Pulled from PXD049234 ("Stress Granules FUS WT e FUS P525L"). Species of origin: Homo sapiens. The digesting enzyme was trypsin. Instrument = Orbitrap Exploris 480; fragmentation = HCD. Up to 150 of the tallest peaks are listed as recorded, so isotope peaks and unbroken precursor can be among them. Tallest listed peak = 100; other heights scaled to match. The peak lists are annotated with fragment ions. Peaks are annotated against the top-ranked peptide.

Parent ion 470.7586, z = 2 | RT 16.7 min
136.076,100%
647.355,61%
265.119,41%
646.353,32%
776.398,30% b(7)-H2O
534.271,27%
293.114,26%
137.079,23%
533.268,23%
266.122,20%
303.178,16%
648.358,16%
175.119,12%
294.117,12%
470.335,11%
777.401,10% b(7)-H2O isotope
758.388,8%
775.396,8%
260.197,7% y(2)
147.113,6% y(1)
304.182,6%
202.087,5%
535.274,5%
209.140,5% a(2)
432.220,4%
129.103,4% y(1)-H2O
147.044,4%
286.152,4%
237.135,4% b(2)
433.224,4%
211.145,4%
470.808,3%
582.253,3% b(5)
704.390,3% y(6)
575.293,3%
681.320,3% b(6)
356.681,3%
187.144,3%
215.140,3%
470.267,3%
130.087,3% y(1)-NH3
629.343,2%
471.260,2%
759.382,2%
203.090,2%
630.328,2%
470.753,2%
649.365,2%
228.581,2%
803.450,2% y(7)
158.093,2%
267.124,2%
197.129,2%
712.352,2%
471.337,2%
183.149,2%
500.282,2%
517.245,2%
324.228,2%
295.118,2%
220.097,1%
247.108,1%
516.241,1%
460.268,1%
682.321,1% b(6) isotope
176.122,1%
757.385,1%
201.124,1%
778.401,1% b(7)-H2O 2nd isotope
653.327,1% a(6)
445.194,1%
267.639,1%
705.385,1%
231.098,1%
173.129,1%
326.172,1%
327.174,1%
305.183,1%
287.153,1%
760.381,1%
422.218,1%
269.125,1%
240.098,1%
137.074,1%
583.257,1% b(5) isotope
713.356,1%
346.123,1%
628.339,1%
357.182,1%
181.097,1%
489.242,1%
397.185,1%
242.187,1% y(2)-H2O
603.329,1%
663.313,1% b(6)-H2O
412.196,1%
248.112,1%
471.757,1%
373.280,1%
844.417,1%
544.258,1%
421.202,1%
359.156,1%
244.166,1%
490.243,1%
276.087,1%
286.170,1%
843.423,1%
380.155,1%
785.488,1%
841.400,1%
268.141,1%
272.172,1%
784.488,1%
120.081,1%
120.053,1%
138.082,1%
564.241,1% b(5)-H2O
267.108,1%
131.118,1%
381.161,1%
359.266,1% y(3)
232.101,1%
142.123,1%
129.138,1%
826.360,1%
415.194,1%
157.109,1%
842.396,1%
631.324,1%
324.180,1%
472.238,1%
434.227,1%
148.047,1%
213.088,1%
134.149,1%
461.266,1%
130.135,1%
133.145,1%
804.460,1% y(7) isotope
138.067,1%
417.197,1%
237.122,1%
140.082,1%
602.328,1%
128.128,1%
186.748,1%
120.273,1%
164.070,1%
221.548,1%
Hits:
- HVTEDVLK (60%)
Measured neutral mass: 939.503 Da